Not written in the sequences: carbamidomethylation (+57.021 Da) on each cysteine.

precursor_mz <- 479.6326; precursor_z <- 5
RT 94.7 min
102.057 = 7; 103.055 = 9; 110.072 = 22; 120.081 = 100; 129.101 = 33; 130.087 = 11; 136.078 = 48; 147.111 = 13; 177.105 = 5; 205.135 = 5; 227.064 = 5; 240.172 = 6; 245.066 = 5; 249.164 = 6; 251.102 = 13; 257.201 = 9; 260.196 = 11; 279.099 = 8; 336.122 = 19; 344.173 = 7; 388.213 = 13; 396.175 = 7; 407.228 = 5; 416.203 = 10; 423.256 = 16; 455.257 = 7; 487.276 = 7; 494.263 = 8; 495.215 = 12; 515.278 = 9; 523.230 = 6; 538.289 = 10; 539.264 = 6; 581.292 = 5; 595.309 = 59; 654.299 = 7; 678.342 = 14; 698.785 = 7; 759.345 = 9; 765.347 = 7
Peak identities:
- 147.111: y1
- 260.196: y2
- 423.256: y3
- 538.289: y4
- 595.309: y5
- 257.201: b2
- 129.101: b2++
- 130.087: y1-NH3
- 240.172: b2-NH3
- 110.072: H immonium
- 120.081: F immonium
- 136.078: Y immonium
Matches:
#1 KKPSGGSHGGKDESEGGGFGDYLK (0.90)
Modified residues: none
Elemental formula: C102H156N30O37
Monoisotopic mass: 2393.1248 Da
Matched intensity: 60%
Backbone bonds with an ion: 6 of 23
Measured neutral mass: 2393.127 Da
Order not fixed by the main ion series: P3-F19

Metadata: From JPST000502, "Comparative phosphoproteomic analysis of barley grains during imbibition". The sample: organism: Hordeum vulgare; strain: Golden Promise; material: embryo; extract: phosphopeptide enrichment (HAMMOC, titania). Peptides were produced with trypsin as the protease. The spectra were recorded on TripleTOF 5600.